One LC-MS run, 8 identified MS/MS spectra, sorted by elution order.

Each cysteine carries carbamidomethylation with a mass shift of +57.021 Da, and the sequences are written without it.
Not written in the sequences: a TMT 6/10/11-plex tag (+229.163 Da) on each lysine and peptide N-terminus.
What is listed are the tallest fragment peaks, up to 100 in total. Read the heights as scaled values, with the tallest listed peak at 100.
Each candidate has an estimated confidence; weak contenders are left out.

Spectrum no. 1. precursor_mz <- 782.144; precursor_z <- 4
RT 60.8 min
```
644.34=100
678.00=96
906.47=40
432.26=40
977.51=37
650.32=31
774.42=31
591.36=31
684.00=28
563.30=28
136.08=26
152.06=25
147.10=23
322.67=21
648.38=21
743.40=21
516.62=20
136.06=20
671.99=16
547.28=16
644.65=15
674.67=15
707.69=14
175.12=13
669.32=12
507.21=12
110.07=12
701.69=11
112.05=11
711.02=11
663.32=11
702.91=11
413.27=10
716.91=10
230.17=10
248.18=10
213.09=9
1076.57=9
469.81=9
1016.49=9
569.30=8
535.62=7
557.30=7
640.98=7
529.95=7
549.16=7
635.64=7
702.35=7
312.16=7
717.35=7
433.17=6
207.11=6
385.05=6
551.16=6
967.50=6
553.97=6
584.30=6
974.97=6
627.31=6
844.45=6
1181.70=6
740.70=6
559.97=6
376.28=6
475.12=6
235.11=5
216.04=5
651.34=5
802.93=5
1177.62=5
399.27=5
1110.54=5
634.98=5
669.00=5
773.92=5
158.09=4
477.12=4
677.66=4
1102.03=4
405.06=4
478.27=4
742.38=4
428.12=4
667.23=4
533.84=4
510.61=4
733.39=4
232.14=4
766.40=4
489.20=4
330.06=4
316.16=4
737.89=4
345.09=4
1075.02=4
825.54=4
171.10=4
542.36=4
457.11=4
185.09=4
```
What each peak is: 110.07 -> H immonium | 136.08 -> Y immonium | 158.09 -> y1-NH3 | 175.12 -> y1 | 185.09 -> int(PD-CO) | 207.11 -> int(AY-CO) | 213.09 -> int(PD) | 216.04 -> Y(ph) immonium | 230.17 -> intact tag | 232.14 -> y2 | 235.11 -> int(AY) | 312.16 -> int(VPD) | 316.16 -> y3-NH3 | 322.67 -> y6 2+ | 345.09 -> int(TY(ph)) | 413.27 -> b3 2+ | 432.26 -> y4 | 469.81 -> b4 2+ | 478.27 -> b8 3+ | 516.62 -> b9 3+ | 533.84 -> b5 2+ | 535.62 -> b10 3+ | 547.28 -> y5 | 569.30 -> b11 3+ | 591.36 -> b6 2+ | 627.31 -> y6-NH3 | 644.34 -> y6 | 648.38 -> b7 2+ | 650.32 -> b12 3+ | 684.00 -> b13 3+ | 716.91 -> b8 2+ | 740.70 -> b15 3+ | 743.40 -> y7 | 774.42 -> b9 2+ | 802.93 -> b10 2+ | 825.54 -> b3 | 844.45 -> b11-H2O 2+ | 906.47 -> y8 | 974.97 -> b12 2+ | 977.51 -> y9 | 1016.49 -> b13-H2O 2+ | 1075.02 -> b14 2+ | 1076.57 -> y10 | 1102.03 -> b15-NH3 2+ | 1110.54 -> b15 2+ | 1177.62 -> y11 | 1181.70 -> b6
Peptide: KTHIQDNHDGTY(ph)TVAYVPDVTGR, 0.90; KTHIQDNHDGT(ph)YTVAYVPDVTGR, 0.10
The fragments leave the site open.
Modifications: phosphorylation on Y12; Taxon: Homo sapiens

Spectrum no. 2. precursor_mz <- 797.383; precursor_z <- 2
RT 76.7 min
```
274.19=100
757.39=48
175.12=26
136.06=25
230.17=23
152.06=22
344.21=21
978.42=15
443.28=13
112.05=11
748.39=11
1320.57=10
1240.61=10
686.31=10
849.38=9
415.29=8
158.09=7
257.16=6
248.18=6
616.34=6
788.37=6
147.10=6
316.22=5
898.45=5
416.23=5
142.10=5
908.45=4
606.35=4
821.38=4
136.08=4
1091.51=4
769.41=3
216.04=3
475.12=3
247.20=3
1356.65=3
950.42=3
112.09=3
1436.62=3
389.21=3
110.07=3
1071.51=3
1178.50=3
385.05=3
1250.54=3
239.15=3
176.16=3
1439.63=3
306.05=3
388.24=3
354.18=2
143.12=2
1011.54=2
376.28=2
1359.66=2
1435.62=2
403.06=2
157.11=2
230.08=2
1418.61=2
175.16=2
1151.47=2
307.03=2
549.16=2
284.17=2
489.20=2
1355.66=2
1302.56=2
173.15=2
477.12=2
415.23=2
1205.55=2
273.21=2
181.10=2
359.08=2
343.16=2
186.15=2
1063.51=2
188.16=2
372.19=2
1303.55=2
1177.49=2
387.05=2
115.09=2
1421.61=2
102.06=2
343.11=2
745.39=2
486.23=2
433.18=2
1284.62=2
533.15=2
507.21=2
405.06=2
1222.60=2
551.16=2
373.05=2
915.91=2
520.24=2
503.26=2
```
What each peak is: 102.06 -> E immonium | 112.09 -> R-NH3 immonium | 136.08 -> Y immonium | 157.11 -> y1-H2O | 158.09 -> y1-NH3 | 175.12 -> y1 | 216.04 -> Y(ph) immonium | 230.08 -> int(ND) | 230.17 -> intact tag | 257.16 -> y2-NH3 | 274.19 -> y2 | 316.22 -> a1 | 343.11 -> int(VY(ph)) | 343.16 -> int(LND) | 344.21 -> b1 | 372.19 -> y3-NH3 | 389.21 -> y3 | 415.29 -> a2 | 443.28 -> b2 | 486.23 -> y4-NH3 | 503.26 -> y4 | 520.24 -> int(YELN) | 616.34 -> y5 | 686.31 -> b3 | 745.39 -> y6 | 748.39 -> parent-H3PO4 2+ | 788.37 -> parent-H2O 2+ | 821.38 -> a4 | 849.38 -> b4 | 908.45 -> y7 | 950.42 -> a5 | 978.42 -> b5 | 1063.51 -> a6 | 1091.51 -> b6 | 1151.47 -> y8 | 1205.55 -> b7 | 1250.54 -> y9 | 1302.56 -> b8-H2O | 1303.55 -> b8-NH3 | 1320.57 -> b8
Peptide: NVY(ph)YELNDVR, 0.95
Modifications: phosphorylation on Y3; Taxon: Homo sapiens

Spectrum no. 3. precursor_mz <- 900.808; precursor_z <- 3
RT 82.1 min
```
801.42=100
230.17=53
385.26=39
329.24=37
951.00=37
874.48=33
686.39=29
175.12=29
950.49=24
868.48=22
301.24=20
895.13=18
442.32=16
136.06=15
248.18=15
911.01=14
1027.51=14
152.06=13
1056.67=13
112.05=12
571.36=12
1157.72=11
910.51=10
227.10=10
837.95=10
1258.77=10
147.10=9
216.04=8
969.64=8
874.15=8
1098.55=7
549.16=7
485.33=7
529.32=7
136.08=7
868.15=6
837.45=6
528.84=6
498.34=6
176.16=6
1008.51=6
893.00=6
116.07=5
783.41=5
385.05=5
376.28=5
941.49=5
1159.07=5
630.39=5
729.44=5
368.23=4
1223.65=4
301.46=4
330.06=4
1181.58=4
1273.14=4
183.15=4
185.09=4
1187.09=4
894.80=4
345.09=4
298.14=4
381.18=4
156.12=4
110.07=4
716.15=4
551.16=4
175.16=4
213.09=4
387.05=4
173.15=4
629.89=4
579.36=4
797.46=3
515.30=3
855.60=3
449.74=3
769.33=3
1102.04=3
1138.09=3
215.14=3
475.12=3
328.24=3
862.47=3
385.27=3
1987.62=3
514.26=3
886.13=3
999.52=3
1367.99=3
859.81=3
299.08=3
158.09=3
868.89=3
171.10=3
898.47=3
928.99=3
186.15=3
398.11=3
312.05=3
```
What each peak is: 136.08 -> Y immonium | 158.09 -> y1-NH3 | 175.12 -> y1 | 185.09 -> int(DP-CO) | 213.09 -> int(DP) | 216.04 -> Y(ph) immonium | 227.10 -> int(PE) | 230.17 -> intact tag | 298.14 -> int(PEA) | 301.24 -> a1 | 329.24 -> b1 | 345.09 -> int(TY(ph)) | 368.23 -> y3-NH3 | 385.26 -> y3 | 442.32 -> b2 | 485.33 -> y7 2+ | 498.34 -> y4 | 528.84 -> y8 2+ | 571.36 -> b3 | 579.36 -> y9 2+ | 629.89 -> y10 2+ | 630.39 -> y10 2+ isotope | 686.39 -> b4 | 783.41 -> b5-H2O | 801.42 -> b5 | 837.45 -> y13 2+ | 837.95 -> y13 2+ isotope | 855.60 -> y5 | 868.15 -> parent-H3PO4 3+ | 894.80 -> parent-H2O 3+ | 895.13 -> parent-NH3 3+ | 898.47 -> b6 | 941.49 -> y15-H2O 2+ | 950.49 -> y15 2+ | 951.00 -> y15 2+ isotope | 969.64 -> y7 | 999.52 -> a7 | 1027.51 -> b7 | 1056.67 -> y8 | 1098.55 -> b8 | 1102.04 -> b16 2+ | 1157.72 -> y9 | 1181.58 -> b9-H2O | 1258.77 -> y10
Peptide: VLEDDPEATY(ph)TTSGGKIPIR, 0.90; VLEDDPEAT(ph)YTTSGGKIPIR, 0.05
The fragments leave the site open.
Modifications: phosphorylation on Y10; Taxon: Homo sapiens

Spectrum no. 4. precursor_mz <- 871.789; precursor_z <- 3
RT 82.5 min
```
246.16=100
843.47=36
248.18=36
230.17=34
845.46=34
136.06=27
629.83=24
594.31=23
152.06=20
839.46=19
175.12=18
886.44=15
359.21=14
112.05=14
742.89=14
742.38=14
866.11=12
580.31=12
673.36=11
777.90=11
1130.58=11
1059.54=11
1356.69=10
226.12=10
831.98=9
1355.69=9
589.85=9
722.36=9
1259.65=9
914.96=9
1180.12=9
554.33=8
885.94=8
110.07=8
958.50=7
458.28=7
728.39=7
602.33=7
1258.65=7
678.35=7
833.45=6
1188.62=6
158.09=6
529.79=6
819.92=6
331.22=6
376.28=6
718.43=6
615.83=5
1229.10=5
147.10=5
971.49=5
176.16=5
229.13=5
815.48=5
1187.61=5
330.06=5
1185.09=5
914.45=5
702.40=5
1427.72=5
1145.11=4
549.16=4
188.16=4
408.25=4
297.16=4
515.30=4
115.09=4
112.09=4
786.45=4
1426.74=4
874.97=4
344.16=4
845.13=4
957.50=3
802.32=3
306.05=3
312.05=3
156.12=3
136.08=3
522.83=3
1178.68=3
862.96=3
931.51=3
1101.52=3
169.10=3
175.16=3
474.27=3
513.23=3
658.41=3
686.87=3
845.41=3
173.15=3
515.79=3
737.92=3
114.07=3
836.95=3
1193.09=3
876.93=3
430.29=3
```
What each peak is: 112.09 -> R-NH3 immonium | 136.08 -> Y immonium | 158.09 -> y1-NH3 | 169.10 -> int(AP) | 175.12 -> y1 | 226.12 -> int(PQ) | 229.13 -> y2-NH3 | 230.17 -> intact tag | 246.16 -> y2 | 297.16 -> int(APQ) | 331.22 -> a1 | 344.16 -> y3-NH3 | 359.21 -> b1 | 430.29 -> a2 | 458.28 -> b2 | 474.27 -> y4 | 513.23 -> int(PQATD) | 529.79 -> b4 2+ | 594.31 -> b5 2+ | 602.33 -> y6 | 629.83 -> b6 2+ | 673.36 -> y7 | 678.35 -> b7 2+ | 742.38 -> b8 2+ | 742.89 -> b8 2+ isotope | 777.90 -> b9 2+ | 786.45 -> y8 | 843.47 -> y9 | 866.11 -> parent-NH3 3+ | 876.93 -> b11-H2O 2+ | 885.94 -> b11 2+ | 886.44 -> b11 2+ isotope | 914.45 -> b12 2+ | 914.96 -> b12 2+ isotope | 958.50 -> y10 | 1059.54 -> y11 | 1130.58 -> y12 | 1187.61 -> b5 | 1188.62 -> b5 isotope | 1258.65 -> b6 | 1259.65 -> b6 isotope | 1355.69 -> b7 | 1356.69 -> b7 isotope | 1426.74 -> y15
Peptide: EVKY(ph)EAPQATDGLAGALDAR, 0.99
Modifications: phosphorylation on Y4; Taxon: Homo sapiens

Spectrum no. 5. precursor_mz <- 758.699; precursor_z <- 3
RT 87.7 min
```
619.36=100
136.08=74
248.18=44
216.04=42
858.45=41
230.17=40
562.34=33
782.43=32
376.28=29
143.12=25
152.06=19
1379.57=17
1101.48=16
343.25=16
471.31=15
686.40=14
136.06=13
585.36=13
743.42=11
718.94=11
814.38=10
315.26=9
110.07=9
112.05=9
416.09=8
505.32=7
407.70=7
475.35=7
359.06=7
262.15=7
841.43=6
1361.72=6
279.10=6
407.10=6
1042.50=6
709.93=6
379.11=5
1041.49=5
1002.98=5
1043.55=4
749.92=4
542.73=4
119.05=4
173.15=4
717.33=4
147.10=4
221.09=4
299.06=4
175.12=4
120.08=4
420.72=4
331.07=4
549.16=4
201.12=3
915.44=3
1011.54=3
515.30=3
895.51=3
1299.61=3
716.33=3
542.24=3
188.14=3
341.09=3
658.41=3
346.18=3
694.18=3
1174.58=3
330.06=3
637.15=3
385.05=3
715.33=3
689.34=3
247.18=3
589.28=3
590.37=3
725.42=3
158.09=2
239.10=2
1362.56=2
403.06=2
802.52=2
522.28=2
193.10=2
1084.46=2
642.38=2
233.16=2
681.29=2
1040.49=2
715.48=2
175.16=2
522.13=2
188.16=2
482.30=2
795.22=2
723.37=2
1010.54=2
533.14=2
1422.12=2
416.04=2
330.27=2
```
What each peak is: 136.08 -> Y immonium | 193.10 -> int(YG-CO) | 216.04 -> Y(ph) immonium | 221.09 -> int(YG) | 230.17 -> intact tag | 279.10 -> int(YD) | 315.26 -> a1 | 331.07 -> int(DY(ph)-CO) | 343.25 -> b1 | 359.06 -> int(DY(ph)) | 376.28 -> y1 | 379.11 -> int(Y(ph)Y-CO) | 407.10 -> int(Y(ph)Y) | 416.09 -> int(GDY(ph)) | 471.31 -> b2 | 505.32 -> y2 | 522.13 -> int(DY(ph)Y) | 562.34 -> y3 | 585.36 -> b3 | 619.36 -> y4 | 637.15 -> int(DY(ph)YD) | 658.41 -> a4 | 686.40 -> b4 | 725.42 -> b5-H2O | 743.42 -> b5 | 782.43 -> y5 | 841.43 -> b6-NH3 | 858.45 -> b6 | 895.51 -> y6 | 1010.54 -> y7 | 1084.46 -> b7-NH3 | 1101.48 -> b7 | 1379.57 -> b9
Peptide: IQNTGDY(ph)YDLYGGEK, 0.95
Modifications: phosphorylation on Y7; Taxon: Homo sapiens

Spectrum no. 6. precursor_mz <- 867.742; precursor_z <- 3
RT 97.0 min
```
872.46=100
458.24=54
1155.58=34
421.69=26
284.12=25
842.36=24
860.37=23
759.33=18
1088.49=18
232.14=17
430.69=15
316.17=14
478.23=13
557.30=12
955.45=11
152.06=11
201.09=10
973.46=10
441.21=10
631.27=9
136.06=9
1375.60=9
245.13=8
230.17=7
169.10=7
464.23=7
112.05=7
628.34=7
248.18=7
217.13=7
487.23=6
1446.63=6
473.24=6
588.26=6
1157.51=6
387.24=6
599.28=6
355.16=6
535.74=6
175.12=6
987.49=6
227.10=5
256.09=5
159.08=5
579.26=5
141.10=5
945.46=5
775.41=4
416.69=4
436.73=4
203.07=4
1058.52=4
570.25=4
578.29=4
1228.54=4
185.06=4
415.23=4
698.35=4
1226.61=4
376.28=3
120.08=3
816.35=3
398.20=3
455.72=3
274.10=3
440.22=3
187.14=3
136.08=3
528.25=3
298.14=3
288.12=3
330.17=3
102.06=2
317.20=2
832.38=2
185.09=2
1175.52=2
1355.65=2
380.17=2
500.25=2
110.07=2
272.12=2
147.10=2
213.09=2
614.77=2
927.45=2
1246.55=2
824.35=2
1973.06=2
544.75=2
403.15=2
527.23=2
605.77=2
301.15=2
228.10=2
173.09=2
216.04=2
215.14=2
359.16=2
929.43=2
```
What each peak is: 102.06 -> E immonium | 120.08 -> F immonium | 136.08 -> Y immonium | 141.10 -> int(AP-CO) | 159.08 -> int(SA) | 169.10 -> int(AP) | 173.09 -> int(AE-CO) | 175.12 -> y1 | 185.06 -> int(DS-H2O) | 185.09 -> int(DP-CO) | 187.14 -> int(TI-CO) | 201.09 -> int(AE) | 203.07 -> int(DS) | 213.09 -> int(DP) | 215.14 -> int(TI) | 216.04 -> Y(ph) immonium | 217.13 -> int(PF-CO) | 227.10 -> int(PE) | 230.17 -> intact tag | 232.14 -> y2 | 245.13 -> int(PF) | 256.09 -> int(DSA-H2O) | 272.12 -> int(AEA) | 274.10 -> int(DSA) | 284.12 -> int(PAD) | 288.12 -> int(SAE) | 298.14 -> int(EAP) | 316.17 -> int(PFA) | 317.20 -> b1 | 330.17 -> int(TID) | 355.16 -> int(APAD) | 359.16 -> int(SAEA) | 403.15 -> int(DSAE) | 415.23 -> int(PFAV) | 436.73 -> y8 2+ | 440.22 -> y4-H2O | 441.21 -> y4-NH3 | 458.24 -> y4 | 528.25 -> int(PADPF) | 557.30 -> y5 | 578.29 -> y11 2+ | 599.28 -> int(PADPFA) | 628.34 -> y6 | 631.27 -> b3 | 759.33 -> b4 | 775.41 -> y7 | 832.38 -> a5 | 842.36 -> b5-H2O | 860.37 -> b5 | 872.46 -> y8 | 945.46 -> a6 | 955.45 -> b6-H2O | 973.46 -> b6 | 987.49 -> y9 | 1058.52 -> y10 | 1088.49 -> b7 | 1155.58 -> y11 | 1157.51 -> b8-H2O | 1175.52 -> b8 | 1226.61 -> y12 | 1228.54 -> b9-H2O | 1246.55 -> b9 | 1355.65 -> y13 | 1375.60 -> b10 | 1446.63 -> b11
Peptide: SAY(ph)QTIDSAEAPADPFAVPEGR, 0.99
Modifications: phosphorylation on Y3; Taxon: Homo sapiens

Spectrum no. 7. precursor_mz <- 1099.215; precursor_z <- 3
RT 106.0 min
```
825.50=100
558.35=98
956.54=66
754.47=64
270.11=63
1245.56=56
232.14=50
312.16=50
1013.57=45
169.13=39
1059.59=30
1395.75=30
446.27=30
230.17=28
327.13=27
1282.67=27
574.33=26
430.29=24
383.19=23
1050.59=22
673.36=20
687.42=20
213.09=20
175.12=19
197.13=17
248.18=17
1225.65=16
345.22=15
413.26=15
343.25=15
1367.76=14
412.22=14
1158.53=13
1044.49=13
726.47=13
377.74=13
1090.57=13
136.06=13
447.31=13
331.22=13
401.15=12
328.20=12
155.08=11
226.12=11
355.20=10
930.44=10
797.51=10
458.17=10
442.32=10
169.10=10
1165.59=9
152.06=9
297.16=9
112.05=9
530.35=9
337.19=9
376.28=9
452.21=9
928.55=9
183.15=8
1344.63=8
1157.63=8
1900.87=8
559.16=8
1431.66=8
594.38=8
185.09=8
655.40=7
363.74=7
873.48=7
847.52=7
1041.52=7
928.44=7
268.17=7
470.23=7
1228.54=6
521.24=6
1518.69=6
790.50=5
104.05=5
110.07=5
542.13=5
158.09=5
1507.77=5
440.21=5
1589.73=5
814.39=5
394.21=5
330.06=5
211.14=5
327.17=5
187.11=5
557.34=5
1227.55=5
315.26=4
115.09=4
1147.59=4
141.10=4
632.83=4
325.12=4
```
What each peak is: 104.05 -> M immonium | 155.08 -> int(GP) | 158.09 -> y1-NH3 | 169.10 -> int(SV-H2O) | 169.13 -> int(PV-CO) | 175.12 -> y1 | 183.15 -> int(LP-CO) | 185.09 -> int(PD-CO) | 187.11 -> int(SV) | 197.13 -> int(PV) | 211.14 -> int(LP) | 213.09 -> int(PD) | 226.12 -> int(QP) | 230.17 -> intact tag | 232.14 -> y2 | 268.17 -> int(PVA) | 270.11 -> int(GPD) | 312.16 -> int(PVD) | 327.13 -> int(GPDG) | 331.22 -> b1 | 345.22 -> y3 | 383.19 -> int(PDGL) | 401.15 -> int(MGPD) | 430.29 -> b2 | 446.27 -> y4 | 470.23 -> int(PVDAS) | 530.35 -> a3 | 558.35 -> b3 | 559.16 -> int(SNNY(ph)) | 574.33 -> y5 | 655.40 -> b4 | 687.42 -> y6 | 726.47 -> a5 | 754.47 -> b5 | 797.51 -> a6 | 825.50 -> b6 | 928.55 -> a7 | 930.44 -> y7 | 956.54 -> b7 | 1013.57 -> b8 | 1044.49 -> y8 | 1158.53 -> y9 | 1225.65 -> b10 | 1227.55 -> y10-H2O | 1228.54 -> y10-NH3 | 1245.56 -> y10 | 1282.67 -> b11 | 1344.63 -> y11 | 1367.76 -> a12 | 1395.75 -> b12 | 1431.66 -> y12 | 1518.69 -> y13 | 1589.73 -> y14 | 1900.87 -> y17
Peptide: TVQPVAMGPDGLPVDASSVSNNY(ph)IQTLGR, 0.99
Modifications: phosphorylation on Y23; Taxon: Homo sapiens

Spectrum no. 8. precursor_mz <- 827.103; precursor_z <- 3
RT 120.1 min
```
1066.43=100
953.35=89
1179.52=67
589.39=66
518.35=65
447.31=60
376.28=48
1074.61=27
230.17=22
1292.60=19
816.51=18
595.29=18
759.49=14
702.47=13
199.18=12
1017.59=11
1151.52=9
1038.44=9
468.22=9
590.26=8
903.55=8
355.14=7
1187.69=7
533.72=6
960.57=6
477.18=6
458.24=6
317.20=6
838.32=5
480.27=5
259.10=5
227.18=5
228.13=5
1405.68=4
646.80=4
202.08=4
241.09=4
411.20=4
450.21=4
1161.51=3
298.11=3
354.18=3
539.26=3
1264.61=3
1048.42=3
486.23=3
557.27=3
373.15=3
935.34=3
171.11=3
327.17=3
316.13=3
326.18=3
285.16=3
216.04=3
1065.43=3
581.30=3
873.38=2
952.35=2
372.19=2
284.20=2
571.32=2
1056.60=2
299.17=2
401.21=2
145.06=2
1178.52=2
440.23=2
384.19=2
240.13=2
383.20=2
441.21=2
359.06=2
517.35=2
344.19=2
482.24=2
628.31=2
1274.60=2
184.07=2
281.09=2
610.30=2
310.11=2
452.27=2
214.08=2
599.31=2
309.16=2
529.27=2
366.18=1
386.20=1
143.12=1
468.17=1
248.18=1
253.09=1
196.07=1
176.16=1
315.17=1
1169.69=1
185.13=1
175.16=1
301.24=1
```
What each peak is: 143.12 -> int(IG-CO) | 145.06 -> int(GS) | 171.11 -> int(IG) | 184.07 -> int(GGS-H2O) | 185.13 -> int(LA) | 199.18 -> int(LI-CO) | 202.08 -> int(GGS) | 216.04 -> Y(ph) immonium | 227.18 -> int(LI) | 228.13 -> int(IGG) | 230.17 -> intact tag | 259.10 -> int(GGGS) | 284.20 -> int(IIG) | 285.16 -> int(IGGG) | 299.17 -> int(GGLA) | 315.17 -> int(SGGL) | 317.20 -> b1 | 359.06 -> int(DY(ph)) | 376.28 -> y1 | 447.31 -> y2 | 480.27 -> b2 | 518.35 -> y3 | 589.39 -> y4 | 595.29 -> b3 | 702.47 -> y5 | 759.49 -> y6 | 816.51 -> y7 | 838.32 -> b4 | 903.55 -> y8 | 935.34 -> b5-H2O | 953.35 -> b5 | 960.57 -> y9 | 1017.59 -> y10 | 1038.44 -> a6 | 1048.42 -> b6-H2O | 1056.60 -> y11-H2O | 1066.43 -> b6 | 1074.61 -> y11 | 1151.52 -> a7 | 1161.51 -> b7-H2O | 1169.69 -> y12-H2O | 1179.52 -> b7 | 1187.69 -> y12 | 1264.61 -> a8 | 1274.60 -> b8-H2O | 1292.60 -> b8 | 1405.68 -> b9
Peptide: SYDY(ph)DLIIIGGGSGGLAAAK, 0.99
Modifications: phosphorylation on Y4; Taxon: Homo sapiens

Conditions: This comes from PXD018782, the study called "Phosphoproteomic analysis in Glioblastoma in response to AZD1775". In terms of species, the sample is from Homo sapiens. Experimental condition: strain: patient-derived xenograft line GBM22; material: glioblastoma xenograft tumour tissue; health: glioblastoma; method: TMT6plex labelling. Protease for the digest: trypsin. Fragmentation by HCD.